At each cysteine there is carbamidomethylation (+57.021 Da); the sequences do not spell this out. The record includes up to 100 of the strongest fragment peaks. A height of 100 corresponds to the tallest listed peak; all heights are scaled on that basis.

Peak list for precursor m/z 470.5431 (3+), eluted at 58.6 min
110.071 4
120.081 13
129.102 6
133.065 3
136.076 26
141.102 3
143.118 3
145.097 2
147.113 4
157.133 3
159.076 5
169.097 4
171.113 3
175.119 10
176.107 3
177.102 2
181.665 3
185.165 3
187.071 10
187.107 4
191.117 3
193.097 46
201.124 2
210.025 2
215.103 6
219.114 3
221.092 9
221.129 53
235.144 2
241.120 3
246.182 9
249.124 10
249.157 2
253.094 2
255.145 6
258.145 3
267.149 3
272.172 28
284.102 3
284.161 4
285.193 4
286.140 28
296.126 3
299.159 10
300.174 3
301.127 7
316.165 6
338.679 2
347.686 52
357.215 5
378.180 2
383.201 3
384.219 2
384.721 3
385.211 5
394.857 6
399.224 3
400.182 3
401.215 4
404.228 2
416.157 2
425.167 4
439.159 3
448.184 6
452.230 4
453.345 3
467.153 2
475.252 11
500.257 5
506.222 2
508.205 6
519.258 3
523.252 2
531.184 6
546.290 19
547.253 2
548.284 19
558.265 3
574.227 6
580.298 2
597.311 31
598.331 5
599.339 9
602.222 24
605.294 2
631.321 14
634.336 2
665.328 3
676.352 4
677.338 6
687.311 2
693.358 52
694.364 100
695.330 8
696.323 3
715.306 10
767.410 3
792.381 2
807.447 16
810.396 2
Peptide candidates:
* YHDDAIM(ox)FEPR: very strong, 99%
PTMs: oxidation on M7; Formula: C62H88N16O20S; Calculated monoisotopic mass: 1408.6082 Da; Mass error: -0.5 ppm; Matched intensity: 21%; Protein: Polyketide synthase Pks13 (pks13, I6X8D2)
Identified fragments: [(272.17, "y2"), (136.08, "immonium Y"), (602.22, "b5"), (548.28, "y4"), (631.32, "y5-CH4SO"), (120.08, "immonium F"), (175.12, "y1"), (715.31, "b6"), (301.13, "b2"), (531.18, "b4"), (574.23, "a5"), (255.15, "y2-NH3"), (110.07, "immonium H"), (401.22, "y3"), (383.20, "y3-H2O"), (687.31, "a6"), (416.16, "b3")]
Another precursor seems to contribute: GYVDAVIPPSHTR, 3+, precursor 471.25. Ions: b2 221.09, y4 500.26, b5 506.22, y5 597.31, b6 605.29, y6 694.36, y7 807.45

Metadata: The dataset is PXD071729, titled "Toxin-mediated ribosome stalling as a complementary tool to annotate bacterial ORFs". The specimen is from Mycobacterium tuberculosis H37Rv. Enzyme used for proteolysis: trypsin. Source instrument: Orbitrap Eclipse.